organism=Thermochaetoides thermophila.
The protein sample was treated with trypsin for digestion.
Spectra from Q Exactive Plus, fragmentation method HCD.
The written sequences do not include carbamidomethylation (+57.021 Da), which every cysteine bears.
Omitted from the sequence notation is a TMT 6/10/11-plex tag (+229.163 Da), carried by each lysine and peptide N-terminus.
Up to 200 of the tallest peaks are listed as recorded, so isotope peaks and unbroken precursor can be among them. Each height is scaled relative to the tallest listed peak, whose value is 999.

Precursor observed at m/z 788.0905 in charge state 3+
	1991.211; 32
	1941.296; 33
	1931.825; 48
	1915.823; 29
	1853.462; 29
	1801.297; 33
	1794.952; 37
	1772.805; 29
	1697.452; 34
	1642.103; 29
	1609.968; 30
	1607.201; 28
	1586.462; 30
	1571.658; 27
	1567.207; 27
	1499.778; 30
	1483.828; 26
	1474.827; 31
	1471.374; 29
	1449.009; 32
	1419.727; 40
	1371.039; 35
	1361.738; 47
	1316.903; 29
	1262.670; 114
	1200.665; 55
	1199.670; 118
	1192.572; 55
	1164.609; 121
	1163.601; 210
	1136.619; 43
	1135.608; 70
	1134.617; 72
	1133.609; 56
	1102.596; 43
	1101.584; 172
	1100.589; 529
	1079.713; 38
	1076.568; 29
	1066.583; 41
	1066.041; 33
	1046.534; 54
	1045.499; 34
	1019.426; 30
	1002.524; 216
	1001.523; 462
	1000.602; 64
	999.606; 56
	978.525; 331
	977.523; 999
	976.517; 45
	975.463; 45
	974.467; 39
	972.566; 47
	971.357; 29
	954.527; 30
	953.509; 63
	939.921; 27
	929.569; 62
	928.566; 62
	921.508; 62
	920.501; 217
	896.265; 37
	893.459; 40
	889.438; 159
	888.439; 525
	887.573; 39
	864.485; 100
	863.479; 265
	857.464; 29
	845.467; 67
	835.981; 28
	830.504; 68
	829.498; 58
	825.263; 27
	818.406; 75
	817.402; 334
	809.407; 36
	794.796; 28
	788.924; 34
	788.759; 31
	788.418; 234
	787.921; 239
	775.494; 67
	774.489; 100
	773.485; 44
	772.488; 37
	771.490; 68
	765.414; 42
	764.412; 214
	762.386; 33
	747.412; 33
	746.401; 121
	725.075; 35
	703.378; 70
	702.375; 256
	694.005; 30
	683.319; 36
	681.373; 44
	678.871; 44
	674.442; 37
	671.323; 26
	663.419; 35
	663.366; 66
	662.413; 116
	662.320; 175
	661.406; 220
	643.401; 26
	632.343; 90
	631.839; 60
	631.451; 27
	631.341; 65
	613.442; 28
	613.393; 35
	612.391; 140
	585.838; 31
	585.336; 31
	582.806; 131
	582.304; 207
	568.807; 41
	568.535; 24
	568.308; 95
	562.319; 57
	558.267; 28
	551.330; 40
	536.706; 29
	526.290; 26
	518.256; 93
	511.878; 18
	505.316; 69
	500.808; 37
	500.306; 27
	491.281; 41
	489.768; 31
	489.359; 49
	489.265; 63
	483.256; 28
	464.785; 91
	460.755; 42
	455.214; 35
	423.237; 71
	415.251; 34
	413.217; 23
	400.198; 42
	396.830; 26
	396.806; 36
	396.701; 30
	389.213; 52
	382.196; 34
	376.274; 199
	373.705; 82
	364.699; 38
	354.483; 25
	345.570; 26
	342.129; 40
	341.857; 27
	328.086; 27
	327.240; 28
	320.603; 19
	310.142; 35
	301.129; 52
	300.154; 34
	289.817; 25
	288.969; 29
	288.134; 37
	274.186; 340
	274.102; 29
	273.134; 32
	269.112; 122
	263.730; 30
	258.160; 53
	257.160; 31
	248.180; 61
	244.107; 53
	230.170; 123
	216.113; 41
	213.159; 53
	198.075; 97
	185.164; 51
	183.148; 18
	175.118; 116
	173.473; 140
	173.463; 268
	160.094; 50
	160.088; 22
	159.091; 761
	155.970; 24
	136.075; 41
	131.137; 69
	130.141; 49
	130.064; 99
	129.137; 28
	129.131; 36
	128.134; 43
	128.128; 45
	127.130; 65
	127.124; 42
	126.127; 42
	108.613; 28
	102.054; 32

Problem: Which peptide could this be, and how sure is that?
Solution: NFATTVGGWVVLADALEDVR, probability 99%

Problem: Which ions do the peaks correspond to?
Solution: 102.054 immonium E, 126.127 tag reporter, 127.124 tag reporter, 127.130 tag reporter, 128.128 tag reporter, 128.134 tag reporter, 129.131 tag reporter, 129.137 tag reporter, 130.141 tag reporter, 131.137 tag reporter, 159.091 immonium W, 160.094 immonium W+i, 175.118 y1, 185.164 int. VL-CO, 213.159 int. VL, 216.113 int. GW-CO, 230.170 whole tag, 244.107 int. GW, 257.160 y2-NH3, 274.186 y2, 300.154 int. LAD, 301.129 int. GGW, 389.213 y3, 400.198 y7-H2O²⁺, 491.281 b2, 518.256 y4, 562.319 b3, 631.341 y5, 663.366 b4, 702.375 y6, 703.378 y6+i, 746.401 b5-H2O, 764.412 b5, 765.414 b5+i, 817.402 y7, 818.406 y7+i, 845.467 b6-H2O, 863.479 b6, 864.485 b6+i, 888.439 y8, 889.438 y8+i, 920.501 b7, 921.508 b7+i, 977.523 b8, 978.525 b8+i, 1001.523 y9, 1002.524 y9+i, 1100.589 y10, 1101.584 y10+i, 1102.596 y10+2i, 1135.608 a9, 1136.619 a9+i, 1163.601 b9, 1164.609 b9+i, 1199.670 y11, 1200.665 y11+i, 1262.670 b10, 1361.738 b11, 1474.827 b12, 1499.778 y14
Likely interfering peptide: LGSTAIGVATSEGVILGVEK (3+), giving 376.274 y1, 505.316 y2, 661.406 y4, 774.489 y5, 829.498 b7, 887.573 y6, 928.566 b8, 999.606 b9